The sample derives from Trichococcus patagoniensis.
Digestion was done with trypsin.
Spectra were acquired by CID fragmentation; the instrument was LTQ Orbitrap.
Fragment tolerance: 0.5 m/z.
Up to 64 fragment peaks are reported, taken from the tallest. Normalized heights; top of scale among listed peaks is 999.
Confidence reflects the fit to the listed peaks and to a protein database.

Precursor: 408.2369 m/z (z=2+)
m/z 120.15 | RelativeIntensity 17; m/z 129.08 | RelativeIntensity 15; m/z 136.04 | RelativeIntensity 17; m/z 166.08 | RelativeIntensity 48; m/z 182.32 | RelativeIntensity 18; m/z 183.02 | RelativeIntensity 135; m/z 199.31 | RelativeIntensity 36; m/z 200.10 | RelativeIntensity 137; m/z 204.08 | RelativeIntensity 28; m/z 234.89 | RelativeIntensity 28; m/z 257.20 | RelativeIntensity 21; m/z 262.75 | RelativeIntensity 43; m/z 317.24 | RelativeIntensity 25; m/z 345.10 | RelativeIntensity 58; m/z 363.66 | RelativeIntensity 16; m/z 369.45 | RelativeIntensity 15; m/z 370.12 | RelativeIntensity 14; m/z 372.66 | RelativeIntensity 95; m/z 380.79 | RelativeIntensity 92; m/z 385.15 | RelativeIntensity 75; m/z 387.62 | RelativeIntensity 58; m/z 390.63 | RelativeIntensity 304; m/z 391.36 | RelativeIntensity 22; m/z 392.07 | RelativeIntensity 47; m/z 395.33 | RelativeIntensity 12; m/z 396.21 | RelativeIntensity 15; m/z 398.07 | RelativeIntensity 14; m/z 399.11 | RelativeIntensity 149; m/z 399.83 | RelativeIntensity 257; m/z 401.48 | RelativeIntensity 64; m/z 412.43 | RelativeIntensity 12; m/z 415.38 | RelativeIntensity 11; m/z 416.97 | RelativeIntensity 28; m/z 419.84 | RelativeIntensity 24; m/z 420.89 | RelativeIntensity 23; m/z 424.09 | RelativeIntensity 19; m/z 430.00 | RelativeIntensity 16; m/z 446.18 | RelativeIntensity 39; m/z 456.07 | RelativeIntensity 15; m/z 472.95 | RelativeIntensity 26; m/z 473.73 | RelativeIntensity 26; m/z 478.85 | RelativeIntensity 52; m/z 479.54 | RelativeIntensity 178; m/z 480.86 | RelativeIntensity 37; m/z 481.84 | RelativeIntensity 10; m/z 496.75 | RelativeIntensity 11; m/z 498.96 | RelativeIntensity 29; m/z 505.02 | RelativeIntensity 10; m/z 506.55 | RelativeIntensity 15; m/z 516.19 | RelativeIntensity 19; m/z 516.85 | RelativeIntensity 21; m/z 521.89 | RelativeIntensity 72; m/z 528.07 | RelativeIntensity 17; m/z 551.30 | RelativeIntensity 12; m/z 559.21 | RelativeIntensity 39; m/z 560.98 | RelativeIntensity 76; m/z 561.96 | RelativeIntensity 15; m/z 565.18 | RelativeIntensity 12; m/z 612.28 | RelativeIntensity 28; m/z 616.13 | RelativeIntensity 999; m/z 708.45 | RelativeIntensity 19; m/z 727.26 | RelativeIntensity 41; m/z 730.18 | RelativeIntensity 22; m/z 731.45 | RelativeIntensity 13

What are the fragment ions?
204.08: y2 +GK; 317.24: y3 +I; 446.18: y4 +E; 559.21: y5 +L; 616.13: y6 +G; 372.66: y7(2+) +Q; 200.10: b2 +AQ; 257.20: b3 +G; 612.28: b6 +LEI; 727.26: y7-NH3; 183.02: b2-NH3; 399.11: precursor-H2O(2+)

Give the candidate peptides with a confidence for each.
1) AQGLEIGK | 0.99

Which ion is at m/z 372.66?
It is y7(2+) at m/z 372.66: the last 7 residues (QGLEIGK), charge 2+.

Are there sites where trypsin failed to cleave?
No, none.